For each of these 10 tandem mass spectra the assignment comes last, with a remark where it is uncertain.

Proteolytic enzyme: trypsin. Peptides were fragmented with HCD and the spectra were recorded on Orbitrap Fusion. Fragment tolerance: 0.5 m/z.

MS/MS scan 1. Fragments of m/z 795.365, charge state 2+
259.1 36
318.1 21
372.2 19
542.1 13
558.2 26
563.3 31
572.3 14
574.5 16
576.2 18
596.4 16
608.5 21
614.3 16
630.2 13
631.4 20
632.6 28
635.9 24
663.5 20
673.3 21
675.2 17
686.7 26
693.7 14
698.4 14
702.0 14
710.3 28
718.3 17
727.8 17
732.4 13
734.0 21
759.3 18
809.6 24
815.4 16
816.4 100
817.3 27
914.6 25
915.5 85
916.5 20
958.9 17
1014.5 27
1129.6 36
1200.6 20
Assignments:
y6 631.4
y7 +Q 759.3
y8 +G 816.4
y9 +V 915.5
y10 +V 1014.5
y11 +D 1129.6
y12 +A 1200.6
b2 +EE 259.1
b5 +MAD 576.2
b6 +V 675.2
y6-17 614.3
b3-18 372.2
b5-18 558.2
y8 M+1 817.3
y9 M+1 916.5
Candidates, best first:
- EEMADVVGQQN[Deamidated]AAAR (confidence 65%)
- EEMADVVGQQ[Deamidated]NAAAR (confidence 15%)
- EEMADVVGQ[Deamidated]QNAAAR (confidence 5%)
The fragments leave the site open.

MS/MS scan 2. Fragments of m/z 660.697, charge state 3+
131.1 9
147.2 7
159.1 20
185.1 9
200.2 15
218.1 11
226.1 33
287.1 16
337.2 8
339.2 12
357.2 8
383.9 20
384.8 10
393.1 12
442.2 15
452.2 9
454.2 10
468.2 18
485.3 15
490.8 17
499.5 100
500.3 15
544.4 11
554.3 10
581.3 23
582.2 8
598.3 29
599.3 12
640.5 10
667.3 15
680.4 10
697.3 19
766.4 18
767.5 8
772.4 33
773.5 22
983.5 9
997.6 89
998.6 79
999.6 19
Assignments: no ion series assigned
Candidates, best first: none found

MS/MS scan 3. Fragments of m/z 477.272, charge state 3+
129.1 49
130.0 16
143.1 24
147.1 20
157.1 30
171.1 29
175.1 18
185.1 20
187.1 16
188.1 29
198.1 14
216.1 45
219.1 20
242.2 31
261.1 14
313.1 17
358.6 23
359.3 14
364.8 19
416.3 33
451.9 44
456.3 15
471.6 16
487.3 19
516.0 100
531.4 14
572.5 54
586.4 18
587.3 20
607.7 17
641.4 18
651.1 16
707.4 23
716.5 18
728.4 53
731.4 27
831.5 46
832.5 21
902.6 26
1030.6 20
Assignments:
y1 +K 147.1
y5 531.4
y7 +GK 716.5
y7^2 358.6
y8 +N[Deamidated] 831.5
y8^2 416.3
y9 +A 902.6
y9^2 451.9
y10^2 +A 487.3
y11 +G 1030.6
y11^2 516.0
y12^2 +L 572.5
y13^2 +A 607.7
b2 +NT 216.1
y1-18 129.1
y2-18 242.2
y6-18 641.4
b2-18 198.1
a2 188.1
p-18^3 471.6
y8 M+1 832.5
Candidates, best first:
- NTALGAAN[Deamidated]GKLGTLK (confidence 99%)
Molecular formula: C61H108N18O21

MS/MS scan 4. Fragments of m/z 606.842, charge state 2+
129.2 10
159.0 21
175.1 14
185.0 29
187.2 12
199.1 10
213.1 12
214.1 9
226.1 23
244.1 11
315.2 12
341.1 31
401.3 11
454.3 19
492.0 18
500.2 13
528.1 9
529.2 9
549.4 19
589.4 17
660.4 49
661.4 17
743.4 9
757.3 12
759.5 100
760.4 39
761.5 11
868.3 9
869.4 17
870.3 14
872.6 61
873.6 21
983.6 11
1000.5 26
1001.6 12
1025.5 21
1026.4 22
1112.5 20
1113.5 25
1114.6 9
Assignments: no ion series assigned
Candidates, best first: unassigned

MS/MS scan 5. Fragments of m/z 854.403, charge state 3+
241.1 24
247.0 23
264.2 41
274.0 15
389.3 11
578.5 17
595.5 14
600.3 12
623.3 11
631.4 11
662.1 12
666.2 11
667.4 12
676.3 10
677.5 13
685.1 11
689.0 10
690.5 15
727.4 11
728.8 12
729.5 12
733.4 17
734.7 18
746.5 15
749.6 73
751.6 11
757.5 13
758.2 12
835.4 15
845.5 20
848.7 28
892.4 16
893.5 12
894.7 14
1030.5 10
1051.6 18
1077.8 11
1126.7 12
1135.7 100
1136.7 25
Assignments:
y5 623.3
y7 +PD 835.4
y8 +G 892.4
y17^2 894.7
y20^2 +TNV 1051.6
y22^2 +PA 1135.7
b13^2 685.1
y22-18^2 1126.7
b14-18^2 733.4
a2 264.2
y3 or b3 389.3
y22^3 or b7-17 757.5
p-18^3 848.7
y8 M+1 893.5
Candidates, best first:
- QYPATNVEVAGHTDSVGPDAYNQK (confidence 90%)
Molecular formula: C110H165N31O40

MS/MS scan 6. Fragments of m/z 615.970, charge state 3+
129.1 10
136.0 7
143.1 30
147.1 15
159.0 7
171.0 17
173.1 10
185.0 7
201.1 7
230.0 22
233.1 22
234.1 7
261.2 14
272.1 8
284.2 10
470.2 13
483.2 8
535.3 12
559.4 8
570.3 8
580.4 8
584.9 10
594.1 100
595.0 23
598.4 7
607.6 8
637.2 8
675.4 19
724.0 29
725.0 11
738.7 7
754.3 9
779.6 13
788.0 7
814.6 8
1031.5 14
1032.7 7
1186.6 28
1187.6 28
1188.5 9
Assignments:
y1 +K 147.1
y2 +H 284.2
y4 +GE 470.2
y11 1186.6
y11^2 594.1
y12^2 +Y 675.4
y13^2 +P 724.0
y13^3 483.2
y14^2 +Q 788.0
y15^3 +T 559.4
b2 +AV 171.0
b3 +T 272.1
y1-18 129.1
y11-18^2 584.9
a2 143.1
imm. Y 136.0
Candidates, best first:
- AVTQPYPGAFC[Propionamide]AVGEHK (confidence 70%)

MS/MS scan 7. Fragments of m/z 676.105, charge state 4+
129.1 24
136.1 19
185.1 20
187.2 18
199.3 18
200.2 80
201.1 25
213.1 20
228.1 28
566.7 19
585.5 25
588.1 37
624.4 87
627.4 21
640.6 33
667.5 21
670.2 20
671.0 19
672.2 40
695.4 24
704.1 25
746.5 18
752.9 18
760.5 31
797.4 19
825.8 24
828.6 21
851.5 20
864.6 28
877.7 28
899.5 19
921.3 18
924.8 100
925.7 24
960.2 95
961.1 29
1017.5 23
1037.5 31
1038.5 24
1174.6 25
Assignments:
y10 1037.5
y13^2 +QLK 704.1
y14^2 +L 760.5
y17^2 +N[Deamidated]NV 924.8
y18^2 +A 960.2
y18^3 640.6
b2 +NI 228.1
b7 670.2
a2 200.2
y10 M+1 1038.5
Candidates, best first:
- NIGDVGNLAN[Deamidated]NVLQLKPHNAGVDTAR (confidence 30%)
- NIGDVGNLANN[Deamidated]VLQLKPHNAGVDTAR (confidence 25%)
- NIGDVGNLANNVLQLKPHN[Deamidated]AGVDTAR (confidence 20%)
The fragments leave the site open.

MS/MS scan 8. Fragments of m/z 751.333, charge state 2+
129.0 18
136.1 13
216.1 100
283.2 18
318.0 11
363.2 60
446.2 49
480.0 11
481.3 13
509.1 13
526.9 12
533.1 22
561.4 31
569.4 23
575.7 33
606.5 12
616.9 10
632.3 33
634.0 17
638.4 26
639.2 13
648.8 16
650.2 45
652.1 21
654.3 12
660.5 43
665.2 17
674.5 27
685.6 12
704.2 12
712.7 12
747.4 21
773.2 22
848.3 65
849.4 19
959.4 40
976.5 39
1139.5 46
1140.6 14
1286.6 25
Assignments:
y4 446.2
y5 +N[Deamidated] 561.4
y6 +A 632.3
y7 +D 747.4
y8 +T 848.3
y9 +Q 976.5
y10 +Y 1139.5
y11 +F 1286.6
b2 +TN 216.1
b3 +F 363.2
b5 +YQ 654.3
y9-17 959.4
y9-18^2 480.0
b4-17 509.1
imm. Y 136.1
y8 M+1 849.4
y10 M+1 1140.6
Candidates, best first:
- TNFYQTDAN[Deamidated]GQNK (confidence 98%)
Molecular formula: C63H92N18O25

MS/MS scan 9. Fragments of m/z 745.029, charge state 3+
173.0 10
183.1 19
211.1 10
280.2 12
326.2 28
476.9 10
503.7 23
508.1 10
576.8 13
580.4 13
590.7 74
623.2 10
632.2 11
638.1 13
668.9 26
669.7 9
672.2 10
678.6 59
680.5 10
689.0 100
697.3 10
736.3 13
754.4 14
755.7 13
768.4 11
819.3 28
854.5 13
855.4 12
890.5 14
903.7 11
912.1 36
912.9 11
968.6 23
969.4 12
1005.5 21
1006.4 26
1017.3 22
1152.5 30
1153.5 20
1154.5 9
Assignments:
y8 890.5
y9 +N[Deamidated] 1005.5
y10 +F 1152.5
y10^2 576.8
y12^2 +AI 668.9
y15^2 +SNV 819.3
y16^2 +A 854.5
y17^2 +D 912.1
y19^2 +PL 1017.3
y19^3 678.6
b13^2 672.2
b2-18 183.1
b3-18 280.2
a2 173.0
y18^2 or b10 968.6
y10 M+1 1153.5
Candidates, best first:
- EAPLDASNVAIFN[Deamidated]GETNKADR (confidence 90%)
Molecular formula: C94H149N27O36

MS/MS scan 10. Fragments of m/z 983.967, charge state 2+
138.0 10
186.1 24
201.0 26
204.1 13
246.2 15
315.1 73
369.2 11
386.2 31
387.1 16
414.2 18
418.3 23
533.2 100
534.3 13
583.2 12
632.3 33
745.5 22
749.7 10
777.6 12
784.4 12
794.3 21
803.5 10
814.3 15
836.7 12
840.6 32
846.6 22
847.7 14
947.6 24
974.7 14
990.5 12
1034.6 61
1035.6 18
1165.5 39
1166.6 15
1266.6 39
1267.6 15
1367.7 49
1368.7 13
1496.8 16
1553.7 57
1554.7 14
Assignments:
y2 +VK 246.2
y4 +GD 418.3
y5 +N[Deamidated] 533.2
y6 +V 632.3
y7 +L 745.5
y8 +T 846.6
y9 +T 947.6
y10 +S 1034.6
y11 +M 1165.5
y12 +T 1266.6
y13 +T 1367.7
y14 +E 1496.8
y15 +G 1553.7
y15^2 777.6
b2 +AE 201.0
b3 +N 315.1
b4 +V 414.2
b6-17 583.2
b8-18 784.4
a4 386.2
p-18^2 974.7
y5 M+1 534.3
y8 M+1 847.7
y10 M+1 1035.6
y11 M+1 1166.6
y12 M+1 1267.6
y13 M+1 1368.7
y15 M+1 1554.7
Candidates, best first:
- AENVGETTMSTTLVN[Deamidated]GDVK (confidence 99%)
Molecular formula: C80H135N21O34S